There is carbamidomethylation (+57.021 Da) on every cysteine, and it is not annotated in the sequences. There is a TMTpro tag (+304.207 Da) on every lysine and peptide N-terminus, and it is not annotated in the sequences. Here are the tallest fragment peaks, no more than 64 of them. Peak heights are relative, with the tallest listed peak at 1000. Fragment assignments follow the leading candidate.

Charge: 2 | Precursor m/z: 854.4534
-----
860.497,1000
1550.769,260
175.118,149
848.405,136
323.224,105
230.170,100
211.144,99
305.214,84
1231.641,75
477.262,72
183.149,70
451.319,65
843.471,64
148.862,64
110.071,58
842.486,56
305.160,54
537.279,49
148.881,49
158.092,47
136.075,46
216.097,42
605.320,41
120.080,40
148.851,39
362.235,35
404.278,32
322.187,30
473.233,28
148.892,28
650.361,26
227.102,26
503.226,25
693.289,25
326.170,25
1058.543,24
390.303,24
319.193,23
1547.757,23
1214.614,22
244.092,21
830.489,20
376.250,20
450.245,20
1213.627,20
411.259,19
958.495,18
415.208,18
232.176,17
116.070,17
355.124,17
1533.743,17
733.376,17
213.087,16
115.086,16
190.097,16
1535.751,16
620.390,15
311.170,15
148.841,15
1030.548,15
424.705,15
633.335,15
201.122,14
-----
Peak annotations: 175.118: y1 +R; 322.187: y2 +F; 450.245: y3 +Q; 537.279: y4 +S; 650.361: y5 +L; 860.497: y7 +PL; 1231.641: y10 +QQD; 362.235: b1 +G; 477.262: b2 +D; 605.320: b3 +Q; 733.376: b4 +Q; 848.405: b5 +D; 1058.543: b7 +PL; 158.092: y1-NH3; 305.160: y2-NH3; 633.335: y5-NH3; 842.486: y7-H2O; 843.471: y7-NH3; 958.495: y8-NH3; 1213.627: y10-H2O; 1214.614: y10-NH3; 1030.548: a7; 183.149: int. PL-CO; 201.122: int. LS; 211.144: int. PL; 213.087: int. DP; 216.097: int. SQ; 244.092: int. DQ; 326.170: int. DPL; 411.259: int. PLLS; 120.080: imm F; 305.214: cleaved tag
Ranking:
1. GDQQDPLLSQFR (confidence 99%)
Monoisotopic mass: 1706.8912 Da; Precursor error: +0.6 ppm; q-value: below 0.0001; From protein: Gem (Nuclear organelle) associated protein 4 (Gemin4, Q6P6L6); Neutral mass: 1706.892 Da; Order taken from the database: P6-L7

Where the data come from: Taxon: Mus musculus. The sample: material: chondrocytes; extract: total protein (unenriched); fraction: 09. Digestion enzyme: trypsin. Acquisition was done on Orbitrap Fusion Lumos.